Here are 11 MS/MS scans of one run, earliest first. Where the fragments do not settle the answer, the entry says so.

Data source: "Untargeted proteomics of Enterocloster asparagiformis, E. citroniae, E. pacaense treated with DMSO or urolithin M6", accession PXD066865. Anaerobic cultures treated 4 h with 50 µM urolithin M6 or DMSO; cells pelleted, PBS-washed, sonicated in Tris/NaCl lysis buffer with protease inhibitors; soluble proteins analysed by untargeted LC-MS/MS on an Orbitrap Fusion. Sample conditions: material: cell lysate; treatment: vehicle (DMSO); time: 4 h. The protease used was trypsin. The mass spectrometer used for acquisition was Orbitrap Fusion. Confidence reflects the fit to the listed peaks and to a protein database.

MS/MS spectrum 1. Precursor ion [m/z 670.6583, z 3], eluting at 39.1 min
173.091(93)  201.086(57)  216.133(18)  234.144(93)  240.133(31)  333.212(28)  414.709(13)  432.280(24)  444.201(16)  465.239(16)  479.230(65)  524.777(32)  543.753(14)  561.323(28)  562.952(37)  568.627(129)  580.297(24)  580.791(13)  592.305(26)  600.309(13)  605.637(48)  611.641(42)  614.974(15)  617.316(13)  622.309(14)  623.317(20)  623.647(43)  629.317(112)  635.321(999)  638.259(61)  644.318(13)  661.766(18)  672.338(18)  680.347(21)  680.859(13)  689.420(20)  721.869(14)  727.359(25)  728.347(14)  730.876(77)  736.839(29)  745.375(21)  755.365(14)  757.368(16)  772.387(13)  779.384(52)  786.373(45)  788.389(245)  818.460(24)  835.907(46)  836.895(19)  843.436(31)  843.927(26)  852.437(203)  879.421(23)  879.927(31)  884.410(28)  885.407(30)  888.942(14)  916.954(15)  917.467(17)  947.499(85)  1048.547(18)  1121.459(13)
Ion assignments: y2 +SK = 234.144 | y3 +V = 333.212 | y4 +V = 432.280 | y5 +E = 561.323 | y6 +K = 689.420 | y7 +E = 818.460 | y8 +E = 947.499 | y9 +T = 1048.547 | y9^2+ = 524.777 | y2-18 = 216.133 | y10-18^2+ = 580.297 | y10-17^2+ = 580.791
Suggested sequence: (+42.01)-AEKDTVM(+15.99)ETEEKEVVSK - 80%; alternatively AEK(+42.01)DTVM(+15.99)ETEEKEVVSK - 10%

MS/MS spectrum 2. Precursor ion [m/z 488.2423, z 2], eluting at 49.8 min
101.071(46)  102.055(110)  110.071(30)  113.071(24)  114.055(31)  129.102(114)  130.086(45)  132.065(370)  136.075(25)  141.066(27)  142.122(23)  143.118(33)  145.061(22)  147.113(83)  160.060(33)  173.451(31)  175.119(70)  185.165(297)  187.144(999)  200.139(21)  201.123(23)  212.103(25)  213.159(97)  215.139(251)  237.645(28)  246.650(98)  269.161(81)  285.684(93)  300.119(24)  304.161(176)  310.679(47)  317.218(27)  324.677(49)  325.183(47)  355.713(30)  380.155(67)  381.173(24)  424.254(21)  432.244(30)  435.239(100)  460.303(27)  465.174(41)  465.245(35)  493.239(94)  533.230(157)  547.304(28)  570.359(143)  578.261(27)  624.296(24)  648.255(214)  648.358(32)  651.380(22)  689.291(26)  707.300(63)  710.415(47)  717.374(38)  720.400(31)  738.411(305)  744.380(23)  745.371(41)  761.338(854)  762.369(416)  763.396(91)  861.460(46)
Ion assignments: y1 +R = 175.119 | y2 +E = 304.161 | y4 +ND = 533.230 | y5 +D = 648.255 | y6 +L = 761.338 | y6^2+ = 381.173 | b2 +TI = 215.139 | a2 = 187.144 | Imm-E = 102.055
Suggested sequence: TILDNDER - 70%

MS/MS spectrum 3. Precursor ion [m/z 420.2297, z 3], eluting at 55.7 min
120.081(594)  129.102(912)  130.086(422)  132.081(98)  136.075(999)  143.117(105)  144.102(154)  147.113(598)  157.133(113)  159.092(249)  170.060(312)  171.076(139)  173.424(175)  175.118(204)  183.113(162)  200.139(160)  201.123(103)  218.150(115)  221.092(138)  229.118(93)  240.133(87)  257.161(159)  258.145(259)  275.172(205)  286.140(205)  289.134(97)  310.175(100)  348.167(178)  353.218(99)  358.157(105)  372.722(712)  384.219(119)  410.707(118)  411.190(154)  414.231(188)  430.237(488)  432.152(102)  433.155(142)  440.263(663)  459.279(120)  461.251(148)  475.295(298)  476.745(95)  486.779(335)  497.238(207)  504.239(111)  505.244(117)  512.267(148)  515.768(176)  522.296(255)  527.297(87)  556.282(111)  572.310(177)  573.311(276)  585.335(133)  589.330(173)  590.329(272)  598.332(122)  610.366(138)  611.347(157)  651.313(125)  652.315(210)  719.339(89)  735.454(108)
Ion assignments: y1 +K = 147.113 | y2 +A = 218.150 | y7^2+ = 372.722 | y8^2+ +D = 430.237 | y9^2+ +L = 486.779 | y10^2+ +A = 522.296 | y1-18 = 129.102 | y1-17 = 130.086 | y2-18 = 200.139 | y2-17 = 201.123 | b5-18 = 497.238 | b9-18^2+ = 476.745 | b10-18^2+ = 512.267 | precursor-18^3+ = 414.231
Suggested sequence: QSALDARDLAAK - 95%

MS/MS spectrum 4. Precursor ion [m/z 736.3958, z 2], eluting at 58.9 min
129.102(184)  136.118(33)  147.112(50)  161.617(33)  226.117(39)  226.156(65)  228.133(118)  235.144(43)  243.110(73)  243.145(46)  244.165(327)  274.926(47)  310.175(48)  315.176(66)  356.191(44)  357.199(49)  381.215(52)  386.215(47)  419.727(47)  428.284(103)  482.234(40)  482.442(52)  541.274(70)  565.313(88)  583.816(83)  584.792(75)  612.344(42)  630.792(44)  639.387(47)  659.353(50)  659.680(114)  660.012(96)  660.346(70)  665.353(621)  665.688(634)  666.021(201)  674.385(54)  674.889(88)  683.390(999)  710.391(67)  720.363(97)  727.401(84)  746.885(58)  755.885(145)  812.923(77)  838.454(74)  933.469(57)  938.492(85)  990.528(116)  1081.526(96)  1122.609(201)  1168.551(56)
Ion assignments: nothing assigned
Suggested sequence: no confident match

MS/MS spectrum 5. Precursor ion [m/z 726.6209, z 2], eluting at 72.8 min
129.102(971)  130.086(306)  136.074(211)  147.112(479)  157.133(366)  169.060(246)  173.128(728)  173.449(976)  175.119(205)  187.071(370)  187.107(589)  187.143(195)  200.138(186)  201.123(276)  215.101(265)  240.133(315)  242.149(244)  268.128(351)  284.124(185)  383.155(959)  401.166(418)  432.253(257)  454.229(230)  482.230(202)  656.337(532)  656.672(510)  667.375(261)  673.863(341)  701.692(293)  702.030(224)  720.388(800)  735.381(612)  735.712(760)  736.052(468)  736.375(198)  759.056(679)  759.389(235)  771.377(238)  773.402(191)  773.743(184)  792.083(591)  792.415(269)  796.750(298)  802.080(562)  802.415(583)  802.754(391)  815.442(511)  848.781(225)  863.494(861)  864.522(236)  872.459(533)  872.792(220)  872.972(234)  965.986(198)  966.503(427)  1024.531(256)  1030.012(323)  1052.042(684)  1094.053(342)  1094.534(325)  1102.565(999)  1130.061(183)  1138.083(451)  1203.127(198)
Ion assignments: nothing assigned
Suggested sequence: none found

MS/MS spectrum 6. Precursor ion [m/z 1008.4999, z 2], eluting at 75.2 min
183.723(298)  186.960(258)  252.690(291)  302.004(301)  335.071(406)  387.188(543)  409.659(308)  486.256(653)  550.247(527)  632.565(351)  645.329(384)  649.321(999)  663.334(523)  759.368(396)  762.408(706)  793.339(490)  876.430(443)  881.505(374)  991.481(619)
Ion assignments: nothing assigned
Suggested sequence: no confident match

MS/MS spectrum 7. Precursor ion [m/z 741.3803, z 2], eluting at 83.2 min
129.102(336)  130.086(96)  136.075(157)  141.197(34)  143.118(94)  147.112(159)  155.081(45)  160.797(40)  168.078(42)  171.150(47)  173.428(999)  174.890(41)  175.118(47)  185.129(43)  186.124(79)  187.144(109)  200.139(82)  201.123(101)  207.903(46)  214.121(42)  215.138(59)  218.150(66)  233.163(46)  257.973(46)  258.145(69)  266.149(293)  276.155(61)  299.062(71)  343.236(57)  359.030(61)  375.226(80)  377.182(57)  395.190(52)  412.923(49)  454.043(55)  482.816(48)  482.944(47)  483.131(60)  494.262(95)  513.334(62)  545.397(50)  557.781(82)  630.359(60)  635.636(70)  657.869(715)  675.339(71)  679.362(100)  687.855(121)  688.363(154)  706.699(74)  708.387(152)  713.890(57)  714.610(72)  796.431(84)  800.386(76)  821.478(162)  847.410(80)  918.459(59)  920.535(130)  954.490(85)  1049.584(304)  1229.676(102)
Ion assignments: y1 +K = 147.112 | y2 +E = 276.155 | y3 +V = 375.226 | y6 +SFV = 708.387 | y7 +L = 821.478 | y8 +V = 920.535 | y9 +E = 1049.584 | y1-18 = 129.102 | y1-17 = 130.086 | y2-18 = 258.145
Suggested sequence: (+42.01)-M(+15.99)DKEVLSFVVEK - 95%

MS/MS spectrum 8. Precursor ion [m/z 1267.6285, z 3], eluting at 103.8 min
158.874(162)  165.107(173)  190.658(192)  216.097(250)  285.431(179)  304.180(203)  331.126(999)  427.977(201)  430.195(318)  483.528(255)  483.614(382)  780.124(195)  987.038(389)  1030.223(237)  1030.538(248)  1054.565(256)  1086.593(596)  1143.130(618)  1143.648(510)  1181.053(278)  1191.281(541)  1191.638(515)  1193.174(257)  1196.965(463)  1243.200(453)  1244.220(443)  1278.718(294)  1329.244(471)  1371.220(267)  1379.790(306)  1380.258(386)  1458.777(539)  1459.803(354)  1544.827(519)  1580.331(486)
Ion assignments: nothing assigned
Suggested sequence: none found

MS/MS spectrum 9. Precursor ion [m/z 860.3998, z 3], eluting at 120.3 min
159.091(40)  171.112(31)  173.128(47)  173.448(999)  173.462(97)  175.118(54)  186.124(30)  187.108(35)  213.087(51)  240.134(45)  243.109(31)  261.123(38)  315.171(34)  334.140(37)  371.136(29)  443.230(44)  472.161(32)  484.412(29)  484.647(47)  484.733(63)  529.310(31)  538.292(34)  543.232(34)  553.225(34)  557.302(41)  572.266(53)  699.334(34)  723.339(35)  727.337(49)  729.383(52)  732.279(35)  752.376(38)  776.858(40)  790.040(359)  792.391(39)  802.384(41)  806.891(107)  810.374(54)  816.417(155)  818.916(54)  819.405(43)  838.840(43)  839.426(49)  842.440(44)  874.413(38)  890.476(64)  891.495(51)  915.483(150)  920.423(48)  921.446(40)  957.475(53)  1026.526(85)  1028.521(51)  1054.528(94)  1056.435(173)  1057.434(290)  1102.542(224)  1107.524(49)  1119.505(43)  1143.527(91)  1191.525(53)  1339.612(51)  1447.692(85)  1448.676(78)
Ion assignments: nothing assigned
Suggested sequence: not identified

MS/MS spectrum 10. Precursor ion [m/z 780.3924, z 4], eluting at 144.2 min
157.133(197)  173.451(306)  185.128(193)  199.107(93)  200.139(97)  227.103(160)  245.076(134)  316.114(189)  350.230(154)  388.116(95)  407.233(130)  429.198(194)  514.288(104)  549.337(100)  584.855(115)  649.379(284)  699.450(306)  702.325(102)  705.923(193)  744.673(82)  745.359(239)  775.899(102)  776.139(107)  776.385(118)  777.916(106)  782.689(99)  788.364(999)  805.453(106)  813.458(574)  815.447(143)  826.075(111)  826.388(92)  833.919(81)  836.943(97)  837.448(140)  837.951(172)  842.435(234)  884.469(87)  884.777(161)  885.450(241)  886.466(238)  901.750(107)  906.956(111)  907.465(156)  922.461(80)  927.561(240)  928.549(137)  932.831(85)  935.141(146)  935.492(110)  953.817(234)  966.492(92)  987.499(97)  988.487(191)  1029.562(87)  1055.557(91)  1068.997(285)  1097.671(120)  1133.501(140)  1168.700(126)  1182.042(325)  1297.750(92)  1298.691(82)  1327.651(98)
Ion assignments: nothing assigned
Suggested sequence: not identified
Seems to contain ions of: TGTGFDAYKEEFVDM(+15.99)IEAGILDPVKVTR, 4+, precursor 780.14. Ions: y6 = 699.450 | y8 = 927.561 | y10 = 1097.671 | y11 = 1168.700 | y12 = 1297.750

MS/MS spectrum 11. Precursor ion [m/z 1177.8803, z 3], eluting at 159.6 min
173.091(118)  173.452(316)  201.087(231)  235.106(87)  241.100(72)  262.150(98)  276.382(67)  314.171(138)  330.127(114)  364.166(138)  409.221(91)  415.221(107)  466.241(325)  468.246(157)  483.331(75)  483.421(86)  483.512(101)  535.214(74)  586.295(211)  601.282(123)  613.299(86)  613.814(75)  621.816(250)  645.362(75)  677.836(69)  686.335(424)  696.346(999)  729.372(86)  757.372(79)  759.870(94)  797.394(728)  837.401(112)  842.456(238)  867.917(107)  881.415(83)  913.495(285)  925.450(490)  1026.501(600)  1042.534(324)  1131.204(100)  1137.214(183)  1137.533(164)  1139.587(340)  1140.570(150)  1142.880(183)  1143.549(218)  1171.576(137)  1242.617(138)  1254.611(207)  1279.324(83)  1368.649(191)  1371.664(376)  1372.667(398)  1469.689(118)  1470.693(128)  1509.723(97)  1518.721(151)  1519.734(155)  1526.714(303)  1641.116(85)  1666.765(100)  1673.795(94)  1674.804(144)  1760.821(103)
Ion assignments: nothing assigned
Suggested sequence: unknown